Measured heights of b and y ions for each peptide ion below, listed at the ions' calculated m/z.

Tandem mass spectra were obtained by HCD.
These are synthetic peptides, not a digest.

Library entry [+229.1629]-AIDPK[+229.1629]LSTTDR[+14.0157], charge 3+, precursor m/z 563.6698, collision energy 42
189.135 709 y(1)
301.207 270 b(1)
304.162 30 y(2)
405.209 20 y(3)
414.291 140 b(2)
492.318 90 b(5)(2+)
506.257 20 y(4)
529.318 939 b(3)
532.319 30 y(7)(2+)
548.860 40 b(6)(2+)
580.845 999 y(8)(2+)
592.376 30 b(7)(2+)
593.289 50 y(5)
638.359 20 y(9)(2+)
642.900 10 b(8)(2+)
694.901 20 y(10)(2+)
706.373 50 y(6)
750.937 40 b(10)(2+)
1160.684 10 y(8)

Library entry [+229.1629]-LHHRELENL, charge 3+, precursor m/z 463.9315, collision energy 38
132.102 360 y(1)
240.660 90 b(2)(2+)
246.145 60 y(2)
309.190 60 b(3)(2+)
343.254 669 b(1)
387.240 250 b(4)(2+)
451.762 639 b(5)(2+)
480.313 519 b(2)
508.304 450 b(6)(2+)
572.825 999 b(7)(2+)
617.372 80 b(3)
629.846 699 b(8)(2+)
773.415 20 y(6)
910.474 10 y(7)

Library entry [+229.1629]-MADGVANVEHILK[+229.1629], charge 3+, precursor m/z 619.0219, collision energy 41
361.211 110 b(1)
370.255 90 y(4)(2+)
376.276 519 y(1)
432.248 80 b(2)
489.360 999 y(2)
547.275 330 b(3)
602.444 440 y(3)
604.296 450 b(4)
627.311 60 b(10)(2+)
703.365 480 b(5)
739.503 160 y(4)
774.402 340 b(6)
868.545 60 y(5)
888.445 410 b(7)
987.513 90 b(8)
1116.556 140 b(9)

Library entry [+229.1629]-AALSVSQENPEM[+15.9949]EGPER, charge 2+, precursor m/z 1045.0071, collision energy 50
175.119 440 y(1)
301.207 999 b(1)
304.162 20 y(2)
372.244 889 b(2)
401.214 60 y(3)
458.236 310 y(4)
485.328 360 b(3)
572.361 310 b(4)
587.278 40 y(5)
671.429 60 b(5)
758.461 50 b(6)
886.520 20 b(7)
1015.562 10 b(8)

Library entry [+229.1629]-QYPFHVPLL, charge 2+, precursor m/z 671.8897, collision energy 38
245.186 220 y(2)
342.239 440 y(3)
358.229 260 b(1)
441.307 40 y(4)
451.740 549 b(5)(2+)
501.274 70 b(6)(2+)
521.292 569 b(2)
618.345 60 b(3)
765.413 999 b(4)
902.472 410 b(5)
1001.541 60 b(6)

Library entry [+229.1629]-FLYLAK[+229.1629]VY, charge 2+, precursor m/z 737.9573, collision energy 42
377.239 999 b(1)
490.323 749 b(2)
597.886 180 b(6)(2+)
638.407 230 y(3)
653.386 749 b(3)
709.445 270 y(4)
766.470 440 b(4)
822.529 170 y(5)
837.507 310 b(5)
985.592 110 y(6)
1098.676 50 y(7)

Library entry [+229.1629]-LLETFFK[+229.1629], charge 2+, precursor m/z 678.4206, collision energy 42
343.254 999 b(1)
376.276 519 y(1)
456.338 370 b(2)
523.344 320 y(2)
585.381 390 b(3)
670.413 170 y(3)
686.429 210 b(4)
771.460 170 y(4)
833.497 100 b(5)
900.503 90 y(5)
980.565 30 b(6)
1013.587 90 y(6)